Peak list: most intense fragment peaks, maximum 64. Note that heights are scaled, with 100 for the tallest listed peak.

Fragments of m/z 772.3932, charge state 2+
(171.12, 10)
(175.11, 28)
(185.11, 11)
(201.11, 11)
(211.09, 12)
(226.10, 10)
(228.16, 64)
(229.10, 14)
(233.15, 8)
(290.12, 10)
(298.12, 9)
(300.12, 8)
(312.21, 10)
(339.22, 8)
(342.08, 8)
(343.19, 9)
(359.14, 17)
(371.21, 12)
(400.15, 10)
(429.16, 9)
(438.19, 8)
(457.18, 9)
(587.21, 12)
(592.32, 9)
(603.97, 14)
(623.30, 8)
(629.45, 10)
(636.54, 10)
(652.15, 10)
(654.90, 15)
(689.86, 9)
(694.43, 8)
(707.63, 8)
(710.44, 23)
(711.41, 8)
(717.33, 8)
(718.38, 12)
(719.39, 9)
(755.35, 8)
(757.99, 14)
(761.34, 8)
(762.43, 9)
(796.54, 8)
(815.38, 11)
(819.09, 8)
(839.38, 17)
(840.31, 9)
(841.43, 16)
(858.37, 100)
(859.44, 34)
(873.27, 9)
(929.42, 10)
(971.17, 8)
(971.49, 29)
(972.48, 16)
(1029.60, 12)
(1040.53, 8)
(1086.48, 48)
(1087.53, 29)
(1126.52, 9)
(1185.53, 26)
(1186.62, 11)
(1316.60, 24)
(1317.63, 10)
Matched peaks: y(1) (175.11), y(2) (290.12), y(7) (761.34), y(8) (858.37), y(9) (971.49), y(10) (1086.48), y(11) (1185.53), y(12) (1316.60), b(2) (228.16), b(3) (359.14), b(2)-NH3 (211.09), b(3)-NH3 (342.08), a(7) (755.35), y(8) M+1 (859.44), y(9) M+1 (972.48), y(10) M+1 (1087.53), y(11) M+1 (1186.62), y(12) M+1 (1317.63)
Peptide call: VQMVDLPLGATEDR
Est. probability: 0.99
Close rivals: none
Modifications: none
Matched intensity: 50%
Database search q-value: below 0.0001
Measured neutral mass: 1542.772 Da
Residues the ladder does not order: V1-Q2, L8-E12

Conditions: Sample from Trichodesmium erythraeum IMS101. Protease used: trypsin. Instrument: Orbitrap Fusion. Fragment tolerance: 0.5 m/z.